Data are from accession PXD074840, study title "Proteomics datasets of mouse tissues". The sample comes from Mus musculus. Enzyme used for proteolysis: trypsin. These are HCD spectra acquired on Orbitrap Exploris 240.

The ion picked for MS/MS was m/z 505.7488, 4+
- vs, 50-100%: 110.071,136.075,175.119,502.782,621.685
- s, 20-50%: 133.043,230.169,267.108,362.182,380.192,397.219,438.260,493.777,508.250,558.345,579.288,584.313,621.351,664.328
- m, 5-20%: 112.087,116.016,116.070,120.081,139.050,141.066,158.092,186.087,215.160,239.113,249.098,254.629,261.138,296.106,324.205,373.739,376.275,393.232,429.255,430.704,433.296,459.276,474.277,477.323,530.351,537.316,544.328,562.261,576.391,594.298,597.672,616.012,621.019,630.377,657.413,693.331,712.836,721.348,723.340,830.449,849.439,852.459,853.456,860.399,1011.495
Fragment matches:
* 175.119 = y1
* 324.205 = y3^2
* 373.739 = y4^2
* 438.260 = y5^2
* 502.782 = y6^2
* 584.313 = y7^2
* 664.328 = y8^2
* 721.348 = y9^2
* 267.108 = b2
* 380.192 = b3
* 508.250 = b4
* 254.629 = b4^2
* 579.288 = b5
* 693.331 = b6
* 158.092 = y1-NH3
* 630.377 = y3-NH3
* 429.255 = y5-H2O^2
* 493.777 = y6-H2O^2
* 712.836 = y9-NH3^2
* 249.098 = b2-H2O
* 362.182 = b3-H2O
* 562.261 = b5-NH3
* 239.113 = a2
* 186.087 = internal AN
* 110.071 = imm H
* 112.087 = imm R-NH3
* 133.043 = imm C(cam)
* 136.075 = imm Y
* 230.169 = cleaved tag
Peptide: HELQANC(cam)YEEVK(tmt)DR, 0.99
Modified residues: carbamidomethylation on C7 and a TMT 6/10/11-plex tag on K12; Molecular formula: C82[13C]4H135N24[15N]O29S; Monoisotopic mass: 2018.9683 Da; Precursor error: -1.1 ppm; Share of listed intensity explained: 64%; Cleavages seen: 11 of 13; Protein: Cofilin-1 (Cfl1, P18760); Taxon: Mus musculus; Measured neutral mass: 2018.966 Da; Residues the ladder does not order: H1-E2, K12-D13